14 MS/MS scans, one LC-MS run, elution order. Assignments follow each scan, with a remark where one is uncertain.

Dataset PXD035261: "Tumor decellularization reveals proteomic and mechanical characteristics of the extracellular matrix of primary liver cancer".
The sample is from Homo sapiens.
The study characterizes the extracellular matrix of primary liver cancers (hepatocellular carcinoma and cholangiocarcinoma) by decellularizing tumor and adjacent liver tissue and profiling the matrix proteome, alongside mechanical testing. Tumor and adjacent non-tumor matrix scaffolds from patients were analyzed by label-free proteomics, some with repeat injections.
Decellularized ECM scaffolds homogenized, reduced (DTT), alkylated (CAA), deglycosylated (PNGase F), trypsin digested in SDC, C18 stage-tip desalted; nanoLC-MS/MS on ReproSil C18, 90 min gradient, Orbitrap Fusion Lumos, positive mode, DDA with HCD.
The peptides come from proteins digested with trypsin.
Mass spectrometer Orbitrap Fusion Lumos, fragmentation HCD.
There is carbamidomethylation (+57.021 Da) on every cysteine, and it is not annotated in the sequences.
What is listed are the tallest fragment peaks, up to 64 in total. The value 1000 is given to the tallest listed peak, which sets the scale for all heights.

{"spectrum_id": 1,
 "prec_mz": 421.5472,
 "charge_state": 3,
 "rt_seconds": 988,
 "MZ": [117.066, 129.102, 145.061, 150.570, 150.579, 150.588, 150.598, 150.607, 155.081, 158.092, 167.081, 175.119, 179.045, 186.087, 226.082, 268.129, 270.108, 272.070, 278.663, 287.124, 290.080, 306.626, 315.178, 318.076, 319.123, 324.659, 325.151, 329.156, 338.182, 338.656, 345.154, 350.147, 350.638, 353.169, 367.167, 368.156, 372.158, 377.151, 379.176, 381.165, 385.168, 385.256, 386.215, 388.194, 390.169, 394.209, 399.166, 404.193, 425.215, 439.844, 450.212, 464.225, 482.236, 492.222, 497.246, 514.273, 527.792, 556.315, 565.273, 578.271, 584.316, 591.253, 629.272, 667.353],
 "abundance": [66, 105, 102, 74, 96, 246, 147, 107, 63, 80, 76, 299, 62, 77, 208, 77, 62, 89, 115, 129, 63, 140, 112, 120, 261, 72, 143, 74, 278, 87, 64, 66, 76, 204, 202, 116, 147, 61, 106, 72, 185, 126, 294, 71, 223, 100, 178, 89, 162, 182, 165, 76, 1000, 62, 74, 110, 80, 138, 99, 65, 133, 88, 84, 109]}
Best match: SGSRPVTQAGM(ox)R
Reliability: highly likely
Theoretical neutral mass: 1261.6197 Da; Precursor mass error: +0.0 ppm; Intensity explained: 21%; Precursor neutral mass: 1261.620 Da
What each peak is:
ion	m/z
y1+	175.119
y3+	379.176
y4+	450.212
y5+	578.271
b2+	145.061
b4+	388.194
b6+	584.316
y1-NH3+	158.092
y3-CH4SO+	315.178
y4-CH4SO+	386.215
y5-CH4SO+	514.273
b4-NH3++	186.087
b7-H2O+	667.353
a2+	117.066

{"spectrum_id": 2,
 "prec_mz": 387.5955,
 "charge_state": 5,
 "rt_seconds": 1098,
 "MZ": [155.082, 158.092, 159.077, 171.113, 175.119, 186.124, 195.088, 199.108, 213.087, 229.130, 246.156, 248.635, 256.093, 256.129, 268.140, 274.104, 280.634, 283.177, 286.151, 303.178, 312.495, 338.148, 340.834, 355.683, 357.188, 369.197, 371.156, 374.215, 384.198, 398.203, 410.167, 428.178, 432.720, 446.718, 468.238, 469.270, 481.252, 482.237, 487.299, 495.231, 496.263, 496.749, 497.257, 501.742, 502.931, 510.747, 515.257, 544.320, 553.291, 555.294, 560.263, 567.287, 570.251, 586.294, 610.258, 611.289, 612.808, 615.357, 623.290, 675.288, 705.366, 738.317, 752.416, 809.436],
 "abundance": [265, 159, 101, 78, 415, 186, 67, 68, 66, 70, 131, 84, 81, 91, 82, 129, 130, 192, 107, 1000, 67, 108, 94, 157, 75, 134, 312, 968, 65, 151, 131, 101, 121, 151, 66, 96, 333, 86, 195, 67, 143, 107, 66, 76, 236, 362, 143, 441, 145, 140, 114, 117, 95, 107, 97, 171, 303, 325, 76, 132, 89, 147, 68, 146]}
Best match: GPTGDPGKN(deam)GDKGHAGLAGAR
Reliability: almost certain
Theoretical neutral mass: 1932.9402 Da; Precursor mass error: +0.5 ppm; Intensity explained: 65%; Precursor neutral mass: 1932.941 Da
What each peak is:
ion	m/z
y1+	175.119
y2+	246.156
y3+	303.178
y4+	374.215
y5+	487.299
y6+	544.320
y7+	615.357
y8+	752.416
y9+	809.436
y10++	469.270
y12++	555.294
y13++	612.808
y15++	705.366
y16+++	502.931
b2+	155.082
b3+	256.129
b5+	428.178
y1-NH3+	158.092
y2-NH3+	229.130
y3-NH3+	286.151
y4-NH3+	357.188
b5-H2O+	410.167
internal TG	159.077
internal GL	171.113
internal GK	186.124
internal GH	195.088
internal PT	199.108
internal DP	213.087
internal TGD-H2O	256.093
internal TGD	274.104
internal PGK	283.177
internal PTGD	371.156
internal DPGK	398.203
internal PGKN(deam)GD	570.251

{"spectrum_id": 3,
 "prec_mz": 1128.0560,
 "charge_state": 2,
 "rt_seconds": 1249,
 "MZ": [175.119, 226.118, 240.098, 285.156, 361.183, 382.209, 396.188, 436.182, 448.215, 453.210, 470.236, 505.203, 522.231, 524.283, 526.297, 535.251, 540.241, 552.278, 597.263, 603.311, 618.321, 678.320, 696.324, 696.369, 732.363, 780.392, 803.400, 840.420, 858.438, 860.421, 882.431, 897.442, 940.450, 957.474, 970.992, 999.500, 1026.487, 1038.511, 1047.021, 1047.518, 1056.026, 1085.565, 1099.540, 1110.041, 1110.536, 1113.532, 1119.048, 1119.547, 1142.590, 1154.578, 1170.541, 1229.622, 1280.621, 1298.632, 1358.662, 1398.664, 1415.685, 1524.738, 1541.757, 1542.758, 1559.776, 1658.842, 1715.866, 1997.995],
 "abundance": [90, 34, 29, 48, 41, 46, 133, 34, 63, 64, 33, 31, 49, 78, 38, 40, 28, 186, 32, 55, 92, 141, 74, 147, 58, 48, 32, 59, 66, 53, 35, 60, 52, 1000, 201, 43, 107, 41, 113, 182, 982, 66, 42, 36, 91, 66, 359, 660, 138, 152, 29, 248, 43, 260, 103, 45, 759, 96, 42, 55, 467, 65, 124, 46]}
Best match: unassigned
Precursor neutral mass: 2254.097 Da

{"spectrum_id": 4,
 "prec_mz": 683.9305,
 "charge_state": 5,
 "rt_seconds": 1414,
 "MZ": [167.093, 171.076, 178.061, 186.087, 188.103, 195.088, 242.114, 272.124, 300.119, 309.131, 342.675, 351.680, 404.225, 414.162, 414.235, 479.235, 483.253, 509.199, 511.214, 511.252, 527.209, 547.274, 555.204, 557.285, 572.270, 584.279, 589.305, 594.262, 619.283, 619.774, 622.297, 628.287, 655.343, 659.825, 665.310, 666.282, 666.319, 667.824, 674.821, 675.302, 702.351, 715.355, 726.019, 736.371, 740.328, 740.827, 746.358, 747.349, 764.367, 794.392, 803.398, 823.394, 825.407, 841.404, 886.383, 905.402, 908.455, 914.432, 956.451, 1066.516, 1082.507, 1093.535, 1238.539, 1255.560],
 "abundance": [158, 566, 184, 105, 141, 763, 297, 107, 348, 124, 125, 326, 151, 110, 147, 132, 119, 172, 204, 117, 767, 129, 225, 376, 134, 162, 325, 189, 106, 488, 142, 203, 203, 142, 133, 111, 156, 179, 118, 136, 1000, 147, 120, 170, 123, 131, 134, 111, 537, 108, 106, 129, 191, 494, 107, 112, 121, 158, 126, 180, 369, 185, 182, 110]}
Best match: unassigned
Precursor neutral mass: 3414.616 Da

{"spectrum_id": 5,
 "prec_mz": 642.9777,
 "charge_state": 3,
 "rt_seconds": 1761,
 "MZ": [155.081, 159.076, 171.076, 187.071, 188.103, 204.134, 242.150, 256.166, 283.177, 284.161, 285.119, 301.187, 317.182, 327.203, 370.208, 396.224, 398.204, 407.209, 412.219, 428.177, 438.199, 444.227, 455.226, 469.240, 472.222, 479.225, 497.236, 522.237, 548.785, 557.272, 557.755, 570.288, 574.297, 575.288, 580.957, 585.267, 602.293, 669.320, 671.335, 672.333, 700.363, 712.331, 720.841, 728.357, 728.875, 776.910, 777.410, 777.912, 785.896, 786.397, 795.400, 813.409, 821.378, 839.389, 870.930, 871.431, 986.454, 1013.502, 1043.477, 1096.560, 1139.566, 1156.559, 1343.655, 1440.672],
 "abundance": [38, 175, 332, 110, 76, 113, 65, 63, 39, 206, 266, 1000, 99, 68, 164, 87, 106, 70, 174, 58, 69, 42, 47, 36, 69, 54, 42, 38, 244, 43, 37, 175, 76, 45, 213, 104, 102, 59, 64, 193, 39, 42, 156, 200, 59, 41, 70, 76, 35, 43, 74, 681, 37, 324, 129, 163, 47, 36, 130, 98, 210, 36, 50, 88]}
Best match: GEP(ox)GNIGFP(ox)GP(ox)KGPTGDPGK
Reliability: about even
Precursor neutral mass: 1925.911 Da
What each peak is:
ion	m/z
y2+	204.134
y3+	301.187
y7+	671.335
y8+	728.357
y12+	1139.566
y12++	570.288
y14+	1343.655
y14++	672.333
y15++	728.875
y16++	785.896
y18++	870.930
y18+++	580.957
b2+	187.071
y3-H2O+	283.177
y3-NH3+	284.161
y4-H2O+	398.204
y5-H2O+	455.226
a2+	159.076
internal P(ox)GN	285.119
internal P(ox)KGP	396.224
internal P(ox)GP(ox)K	412.219
internal P(ox)GP(ox)KG	469.240
internal P(ox)GNIGF	602.293
y16++ 13C	786.397
y18++ 13C	871.431

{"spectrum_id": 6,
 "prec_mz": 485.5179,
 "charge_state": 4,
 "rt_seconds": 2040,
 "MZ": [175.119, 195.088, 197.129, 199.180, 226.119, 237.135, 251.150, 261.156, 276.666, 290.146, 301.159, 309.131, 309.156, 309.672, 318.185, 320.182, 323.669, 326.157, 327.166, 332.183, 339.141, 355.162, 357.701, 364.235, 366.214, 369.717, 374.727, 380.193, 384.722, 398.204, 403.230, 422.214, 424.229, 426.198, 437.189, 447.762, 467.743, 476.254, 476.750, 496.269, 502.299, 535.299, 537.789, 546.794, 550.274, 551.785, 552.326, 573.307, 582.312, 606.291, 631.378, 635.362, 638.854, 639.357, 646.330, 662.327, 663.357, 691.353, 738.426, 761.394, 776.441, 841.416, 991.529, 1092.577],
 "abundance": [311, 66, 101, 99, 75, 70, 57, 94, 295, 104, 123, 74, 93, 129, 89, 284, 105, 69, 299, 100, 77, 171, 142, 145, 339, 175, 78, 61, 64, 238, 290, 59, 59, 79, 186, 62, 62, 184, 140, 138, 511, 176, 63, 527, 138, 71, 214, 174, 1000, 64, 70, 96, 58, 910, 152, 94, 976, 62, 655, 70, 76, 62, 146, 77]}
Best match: IIHGNQIATN(-nh3)GVVHVIDR
Reliability: more likely than not
Precursor neutral mass: 1938.042 Da
What each peak is:
ion	m/z
y1+	175.119
y2+	290.146
y3+	403.230
y4+	502.299
y5+	639.357
y5++	320.182
y6+	738.426
y6++	369.717
y8++	447.762
y9+	991.529
y9++	496.269
y10+	1092.577
y10++	546.794
y11++	582.312
y12++	638.854
b3+	364.235
b5+	535.299
b6+	663.357
b6++	332.183
b7+	776.441
b11++	551.785
y10-H2O++	537.789
y11-H2O++	573.307
b6-NH3+	646.330
b6-NH3++	323.669
a2+	199.180
a6+	635.362
internal HG	195.088
internal VH	237.135
internal IH	251.150
internal HGN	309.131
internal TN(-nh3)GV	355.162
internal IHGN	422.214
internal HGNQ	437.189

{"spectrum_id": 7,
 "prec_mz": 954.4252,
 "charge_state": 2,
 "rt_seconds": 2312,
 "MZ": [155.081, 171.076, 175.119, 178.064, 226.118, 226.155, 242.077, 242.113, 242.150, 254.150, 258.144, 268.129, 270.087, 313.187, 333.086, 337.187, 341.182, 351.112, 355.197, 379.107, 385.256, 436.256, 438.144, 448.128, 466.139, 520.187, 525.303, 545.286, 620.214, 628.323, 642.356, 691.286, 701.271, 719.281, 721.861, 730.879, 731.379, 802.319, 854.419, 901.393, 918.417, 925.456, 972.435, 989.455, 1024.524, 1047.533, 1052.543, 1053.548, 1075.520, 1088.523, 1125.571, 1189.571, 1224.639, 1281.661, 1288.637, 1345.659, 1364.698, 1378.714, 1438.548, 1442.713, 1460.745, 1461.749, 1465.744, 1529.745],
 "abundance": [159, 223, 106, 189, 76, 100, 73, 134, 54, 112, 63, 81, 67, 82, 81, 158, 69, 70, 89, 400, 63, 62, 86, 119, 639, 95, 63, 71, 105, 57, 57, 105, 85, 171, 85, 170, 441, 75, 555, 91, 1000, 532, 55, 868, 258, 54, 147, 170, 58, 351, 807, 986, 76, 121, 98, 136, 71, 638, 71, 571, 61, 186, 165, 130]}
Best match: CW(diox)SPGVTVAPEM(ox)CPIR
Reliability: more likely than not
Runners-up: CW(diox)SPGVTVAP(ox)EMCPIR (less likely)
Same sequence; the site is what is uncertain.
Precursor neutral mass: 1906.836 Da
What each peak is for the leading candidate:
ion	m/z
y1+	175.119
y3+	385.256
y4+	545.286
y7+	918.417
y8+	989.455
y9+	1088.523
y10+	1189.571
y11+	1288.637
y12+	1345.659
y13+	1442.713
y13++	721.861
y14+	1529.745
b2+	379.107
b3+	466.139
b5+	620.214
b6+	719.281
y5-CH4SO+	628.323
y7-CH4SO+	854.419
y8-CH4SO+	925.456
y9-CH4SO+	1024.524
y10-CH4SO+	1125.571
y11-CH4SO+	1224.639
y12-CH4SO+	1281.661
y13-CH4SO+	1378.714
y14-CH4SO+	1465.744
b3-H2O+	448.128
b6-H2O+	701.271
b7-H2O+	802.319
b8-H2O+	901.393
a2+	351.112
a3+	438.144
a6+	691.286
internal PG	155.081
internal SPG	242.113
internal PGV	254.150
internal GVT	258.144
internal SPGV	341.182
internal PGVT	355.197
internal PGVTVA	525.303

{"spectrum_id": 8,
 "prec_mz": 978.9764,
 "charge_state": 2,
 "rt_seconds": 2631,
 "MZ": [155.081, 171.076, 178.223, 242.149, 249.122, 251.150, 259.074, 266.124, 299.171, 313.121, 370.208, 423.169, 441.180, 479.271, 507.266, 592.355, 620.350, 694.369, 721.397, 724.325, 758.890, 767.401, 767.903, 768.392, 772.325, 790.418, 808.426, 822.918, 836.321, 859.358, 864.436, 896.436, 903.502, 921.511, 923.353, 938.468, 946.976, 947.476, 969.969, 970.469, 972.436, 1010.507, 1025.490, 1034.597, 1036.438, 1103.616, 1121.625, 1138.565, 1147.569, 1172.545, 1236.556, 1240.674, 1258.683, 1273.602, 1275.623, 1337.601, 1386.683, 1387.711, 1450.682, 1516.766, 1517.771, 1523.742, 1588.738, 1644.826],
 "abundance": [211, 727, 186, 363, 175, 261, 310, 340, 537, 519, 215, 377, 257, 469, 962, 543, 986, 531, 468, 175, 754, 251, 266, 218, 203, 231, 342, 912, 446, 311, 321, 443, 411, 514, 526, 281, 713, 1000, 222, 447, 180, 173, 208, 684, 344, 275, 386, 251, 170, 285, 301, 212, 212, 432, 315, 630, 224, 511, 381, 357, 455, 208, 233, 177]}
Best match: LQGAHLTSILSHEEQM(ox)F
Reliability: almost certain
Theoretical neutral mass: 1955.9411 Da; Precursor mass error: -1.5 ppm; Intensity explained: 80%; Precursor neutral mass: 1955.938 Da
What each peak is:
ion	m/z
y2+	313.121
y3+	441.180
y6+	836.321
y7+	923.353
y8+	1036.438
y10+	1236.556
y11+	1337.601
y12+	1450.682
b2+	242.149
b3+	299.171
b4+	370.208
b5+	507.266
b6+	620.350
b7+	721.397
b8+	808.426
b9+	921.511
b10+	1034.597
b11+	1121.625
b12+	1258.683
b13++	694.369
b14+	1516.766
b14++	758.890
b15+	1644.826
b15++	822.918
b16++	896.436
y2-CH4SO+	249.122
y3-H2O+	423.169
y6-CH4SO+	772.325
y7-CH4SO+	859.358
y8-CH4SO+	972.436
y11-CH4SO+	1273.602
y12-CH4SO+	1386.683
y13-CH4SO+	1523.742
b8-H2O+	790.418
b9-H2O+	903.502
b11-H2O+	1103.616
b12-H2O+	1240.674
a5+	479.271
a6+	592.355
prec-CH4SO++	946.976
prec-H2O++	969.969
prec-NH3++	970.469
internal HL	251.150
internal GAH	266.124
prec-CH4SO++ 13C	947.476
b14+ 13C	1517.771

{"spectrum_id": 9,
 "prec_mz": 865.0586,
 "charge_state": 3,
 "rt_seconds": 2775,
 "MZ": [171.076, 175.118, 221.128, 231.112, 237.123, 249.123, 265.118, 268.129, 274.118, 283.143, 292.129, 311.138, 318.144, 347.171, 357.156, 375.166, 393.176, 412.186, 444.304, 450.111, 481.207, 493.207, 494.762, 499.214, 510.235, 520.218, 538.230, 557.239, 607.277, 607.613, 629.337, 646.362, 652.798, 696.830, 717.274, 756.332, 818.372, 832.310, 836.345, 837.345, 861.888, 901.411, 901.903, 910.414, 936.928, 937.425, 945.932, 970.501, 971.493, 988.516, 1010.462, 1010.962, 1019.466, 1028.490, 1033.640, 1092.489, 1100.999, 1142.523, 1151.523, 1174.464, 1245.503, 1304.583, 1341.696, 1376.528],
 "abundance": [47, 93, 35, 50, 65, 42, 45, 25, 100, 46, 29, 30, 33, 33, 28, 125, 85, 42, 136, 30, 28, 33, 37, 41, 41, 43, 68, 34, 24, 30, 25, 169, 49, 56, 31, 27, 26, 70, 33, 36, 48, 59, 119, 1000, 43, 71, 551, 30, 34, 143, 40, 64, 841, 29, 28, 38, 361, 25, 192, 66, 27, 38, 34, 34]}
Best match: GSFTYFAPSNEAW(diox)DNLDSDIRR
Reliability: highly likely
Theoretical neutral mass: 2592.1517 Da; Precursor mass error: +0.9 ppm; Intensity explained: 86%; Precursor neutral mass: 2592.154 Da
What each peak is:
ion	m/z
y1+	175.118
y3+	444.304
y5+	646.362
y8+	988.516
y8++	494.762
y11++	696.830
y13++	818.372
y14++	861.888
y15++	910.414
y16++	945.932
y17++	1019.466
y18++	1100.999
y19++	1151.523
b3+	292.129
b4+	393.176
y5-NH3+	629.337
y8-H2O+	970.501
y8-NH3+	971.493
y10-NH3+	1304.583
y10-NH3++	652.798
y15-H2O++	901.411
y15-NH3++	901.903
y16-H2O++	936.928
y16-NH3++	937.425
y17-H2O++	1010.462
y17-NH3++	1010.962
y18-NH3++	1092.489
y19-H2O++	1142.523
b3-H2O+	274.118
b4-H2O+	375.166
b5-H2O+	538.230
b7-H2O+	756.332
internal FT-CO	221.128
internal FT-H2O	231.112
internal TY-CO	237.123
internal FT	249.123
internal TY	265.118
internal YF-CO	283.143
internal YF	311.138
internal FTY	412.186
internal PSNEA	499.214

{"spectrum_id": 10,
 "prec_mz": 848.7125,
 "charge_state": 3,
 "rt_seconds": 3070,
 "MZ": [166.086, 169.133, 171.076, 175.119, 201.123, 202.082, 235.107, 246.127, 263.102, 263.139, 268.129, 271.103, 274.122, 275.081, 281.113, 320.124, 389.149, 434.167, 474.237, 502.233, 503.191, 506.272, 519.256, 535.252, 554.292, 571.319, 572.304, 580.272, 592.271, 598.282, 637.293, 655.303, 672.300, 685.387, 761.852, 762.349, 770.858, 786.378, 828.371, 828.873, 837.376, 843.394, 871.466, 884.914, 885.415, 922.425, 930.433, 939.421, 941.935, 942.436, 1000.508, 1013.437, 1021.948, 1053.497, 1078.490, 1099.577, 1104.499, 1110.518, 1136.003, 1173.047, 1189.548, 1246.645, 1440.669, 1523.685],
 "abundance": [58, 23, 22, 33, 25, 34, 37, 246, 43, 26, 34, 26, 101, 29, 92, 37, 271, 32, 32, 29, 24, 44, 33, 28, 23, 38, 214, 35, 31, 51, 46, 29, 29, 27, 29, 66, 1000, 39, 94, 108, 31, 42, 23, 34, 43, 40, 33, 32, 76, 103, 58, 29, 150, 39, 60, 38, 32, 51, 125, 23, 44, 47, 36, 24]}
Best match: CLDICNIDPSCGFGSWRPSFR
Reliability: highly likely
Theoretical neutral mass: 2543.1144 Da; Precursor mass error: +0.5 ppm; Intensity explained: 63%; Precursor neutral mass: 2543.116 Da
What each peak is:
ion	m/z
y1+	175.119
y4+	506.272
y13++	770.858
y14++	828.371
y15++	884.914
y16++	941.935
y17++	1021.948
y18++	1078.490
y19++	1136.003
b2+	274.122
b3+	389.149
b4+	502.233
y13-NH3+	1523.685
y13-H2O++	761.852
y13-NH3++	762.349
y17-NH3++	1013.437
a2+	246.127
a4+	474.237
internal SF	235.107
internal CN	275.081
internal DICN	503.191
y14++ 13C	828.873
y15++ 13C	885.415
y16++ 13C	942.436

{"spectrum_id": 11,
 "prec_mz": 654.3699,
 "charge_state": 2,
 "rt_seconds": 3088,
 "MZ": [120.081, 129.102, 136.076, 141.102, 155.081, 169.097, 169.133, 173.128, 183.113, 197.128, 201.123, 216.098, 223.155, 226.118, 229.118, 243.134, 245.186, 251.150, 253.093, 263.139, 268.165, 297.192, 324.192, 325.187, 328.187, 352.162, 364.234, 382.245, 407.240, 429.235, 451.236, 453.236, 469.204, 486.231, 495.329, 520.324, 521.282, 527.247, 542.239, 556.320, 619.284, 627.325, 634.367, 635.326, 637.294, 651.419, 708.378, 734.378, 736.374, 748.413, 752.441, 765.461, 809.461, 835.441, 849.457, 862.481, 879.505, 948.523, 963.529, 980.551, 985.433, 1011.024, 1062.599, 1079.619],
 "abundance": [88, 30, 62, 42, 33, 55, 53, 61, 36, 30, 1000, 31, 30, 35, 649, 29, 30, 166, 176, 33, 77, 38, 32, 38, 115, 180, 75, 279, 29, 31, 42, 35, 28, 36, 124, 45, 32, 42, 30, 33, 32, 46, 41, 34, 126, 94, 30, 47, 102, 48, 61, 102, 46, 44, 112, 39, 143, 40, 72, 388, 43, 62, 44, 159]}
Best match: DIVTNNGVIHLI
Reliability: almost certain
Theoretical neutral mass: 1306.7245 Da; Precursor mass error: +0.6 ppm; Intensity explained: 60%; Precursor neutral mass: 1306.725 Da
What each peak is:
ion	m/z
y2+	245.186
y3+	382.245
y4+	495.329
y6+	651.419
y7+	765.461
y8+	879.505
y9+	980.551
y10+	1079.619
b2+	229.118
b3+	328.187
b4+	429.235
y3-H2O+	364.234
y8-NH3+	862.481
y9-NH3+	963.529
y10-NH3+	1062.599
a2+	201.123
internal TN	216.098
internal IH-CO	223.155
internal IH	251.150
internal GVIH	407.240

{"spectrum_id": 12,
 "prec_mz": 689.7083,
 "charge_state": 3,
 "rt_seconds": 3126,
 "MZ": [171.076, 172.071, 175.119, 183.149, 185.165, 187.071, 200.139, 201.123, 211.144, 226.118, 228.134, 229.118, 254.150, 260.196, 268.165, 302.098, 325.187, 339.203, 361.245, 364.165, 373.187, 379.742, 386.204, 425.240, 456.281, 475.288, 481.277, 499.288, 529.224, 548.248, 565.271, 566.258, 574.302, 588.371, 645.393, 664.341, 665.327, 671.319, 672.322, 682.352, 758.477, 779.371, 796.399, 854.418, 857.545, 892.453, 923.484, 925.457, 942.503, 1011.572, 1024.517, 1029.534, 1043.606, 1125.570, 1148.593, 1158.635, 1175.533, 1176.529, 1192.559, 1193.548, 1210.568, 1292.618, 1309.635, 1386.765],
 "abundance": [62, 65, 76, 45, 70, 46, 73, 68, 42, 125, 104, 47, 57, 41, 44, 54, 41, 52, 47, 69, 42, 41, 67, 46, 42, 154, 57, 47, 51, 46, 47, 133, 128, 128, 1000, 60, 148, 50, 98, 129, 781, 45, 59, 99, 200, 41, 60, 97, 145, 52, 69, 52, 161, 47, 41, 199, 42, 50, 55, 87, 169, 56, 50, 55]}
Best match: GNSGGPLVNLDGEVIGINTLK
Reliability: almost certain
Theoretical neutral mass: 2066.1008 Da; Precursor mass error: +1.1 ppm; Intensity explained: 70%; Precursor neutral mass: 2066.103 Da
What each peak is:
ion	m/z
y2+	260.196
y3+	361.245
y4+	475.288
y5+	588.371
y6+	645.393
y7+	758.477
y7++	379.742
y8+	857.545
y10+	1043.606
y11+	1158.635
b2+	172.071
b8+	682.352
b9+	796.399
b13+	1210.568
b14+	1309.635
b7-H2O+	565.271
b7-NH3+	566.258
b8-H2O+	664.341
b8-NH3+	665.327
b9-NH3+	779.371
b10-NH3+	892.453
b13-H2O+	1192.559
b13-NH3+	1193.548
b14-NH3+	1292.618
internal PL-CO	183.149
internal GE	187.071
internal NL-CO	200.139
internal LD-CO	201.123
internal PL	211.144
internal NL	228.134
internal LD	229.118
internal GPL	268.165
internal DGE	302.098
internal GGPL	325.187
internal GINT	386.204

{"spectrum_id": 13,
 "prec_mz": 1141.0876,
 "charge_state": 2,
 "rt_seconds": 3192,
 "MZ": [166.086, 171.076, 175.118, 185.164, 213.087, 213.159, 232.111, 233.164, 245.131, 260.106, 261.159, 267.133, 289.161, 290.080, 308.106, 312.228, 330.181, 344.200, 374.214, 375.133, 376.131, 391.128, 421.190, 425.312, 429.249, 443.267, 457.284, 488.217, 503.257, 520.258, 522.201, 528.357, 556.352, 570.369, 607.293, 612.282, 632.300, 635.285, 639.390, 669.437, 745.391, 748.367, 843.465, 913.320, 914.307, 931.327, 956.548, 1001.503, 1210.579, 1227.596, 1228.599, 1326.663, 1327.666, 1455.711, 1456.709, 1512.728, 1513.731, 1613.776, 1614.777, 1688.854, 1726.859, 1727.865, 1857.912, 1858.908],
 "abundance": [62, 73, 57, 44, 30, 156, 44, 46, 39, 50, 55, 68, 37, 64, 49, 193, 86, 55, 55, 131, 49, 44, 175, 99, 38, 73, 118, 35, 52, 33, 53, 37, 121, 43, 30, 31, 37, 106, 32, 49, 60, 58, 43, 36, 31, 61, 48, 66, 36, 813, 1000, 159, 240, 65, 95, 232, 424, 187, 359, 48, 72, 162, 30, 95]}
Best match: unidentified
Precursor neutral mass: 2280.161 Da

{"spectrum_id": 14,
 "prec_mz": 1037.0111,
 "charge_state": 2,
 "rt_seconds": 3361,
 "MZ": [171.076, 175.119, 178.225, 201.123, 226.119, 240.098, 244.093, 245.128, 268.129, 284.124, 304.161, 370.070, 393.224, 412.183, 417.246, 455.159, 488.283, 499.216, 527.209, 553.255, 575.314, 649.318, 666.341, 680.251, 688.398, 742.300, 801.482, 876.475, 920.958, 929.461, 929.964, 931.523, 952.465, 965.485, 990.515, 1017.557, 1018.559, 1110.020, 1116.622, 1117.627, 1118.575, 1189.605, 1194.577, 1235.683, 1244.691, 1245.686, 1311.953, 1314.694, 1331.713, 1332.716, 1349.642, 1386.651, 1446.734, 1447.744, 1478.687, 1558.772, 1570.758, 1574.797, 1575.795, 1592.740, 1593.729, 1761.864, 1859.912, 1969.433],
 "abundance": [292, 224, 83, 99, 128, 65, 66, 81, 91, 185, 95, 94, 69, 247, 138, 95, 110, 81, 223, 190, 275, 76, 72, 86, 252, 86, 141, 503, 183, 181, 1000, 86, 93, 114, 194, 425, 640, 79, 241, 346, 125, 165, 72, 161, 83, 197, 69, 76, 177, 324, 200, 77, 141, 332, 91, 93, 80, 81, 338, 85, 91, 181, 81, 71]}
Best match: SGAPGEQDSQVSEILSALER
Reliability: almost certain
Theoretical neutral mass: 2072.0022 Da; Precursor mass error: +2.6 ppm; Intensity explained: 34%; Precursor neutral mass: 2072.008 Da
What each peak is:
ion	m/z
y1+	175.119
y2+	304.161
y3+	417.246
y4+	488.283
y5+	575.314
y6+	688.398
y7+	801.482
y9+	1017.557
y10+	1116.622
y11+	1244.691
y12+	1331.713
y13+	1446.734
y14+	1574.797
y17++	929.461
b6+	499.216
b8+	742.300
y12-NH3+	1314.694
y17-NH3++	920.958
internal GAP	226.119
internal PGE	284.124
internal PGEQ	412.183
internal PGEQD	527.209